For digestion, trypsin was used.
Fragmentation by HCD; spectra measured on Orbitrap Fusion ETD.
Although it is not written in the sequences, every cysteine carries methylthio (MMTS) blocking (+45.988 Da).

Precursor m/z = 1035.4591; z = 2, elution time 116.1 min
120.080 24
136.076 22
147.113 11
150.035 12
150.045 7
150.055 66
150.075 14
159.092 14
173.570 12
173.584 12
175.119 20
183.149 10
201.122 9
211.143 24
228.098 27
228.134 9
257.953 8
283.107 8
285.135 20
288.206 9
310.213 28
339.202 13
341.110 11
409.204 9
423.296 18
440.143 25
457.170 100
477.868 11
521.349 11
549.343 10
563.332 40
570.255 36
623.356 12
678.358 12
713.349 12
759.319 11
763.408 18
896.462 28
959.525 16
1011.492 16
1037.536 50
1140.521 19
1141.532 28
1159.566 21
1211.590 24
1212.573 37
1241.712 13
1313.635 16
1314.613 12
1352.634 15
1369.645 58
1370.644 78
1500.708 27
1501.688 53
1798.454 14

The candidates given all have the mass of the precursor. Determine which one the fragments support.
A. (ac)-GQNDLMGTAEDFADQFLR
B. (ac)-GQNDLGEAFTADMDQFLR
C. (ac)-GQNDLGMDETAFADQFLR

(ac)-GQNDLMGTAEDFADQFLR, candidate A.

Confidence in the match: 0.90
Marked peaks: 120.08 (imm. F), 175.12 (y1), 228.10 (b2), 288.21 (y2), 440.14 (b4-NH3), 457.17 (b4), 563.33 (y4), 570.26 (b5), 678.36 (y5), 896.46 (y7), 1011.49 (y8), 1140.52 (y9), 1211.59 (y10), 1352.63 (y12-NH3), 1369.65 (y12), 1370.64 (y12 iso1), 1500.71 (y13)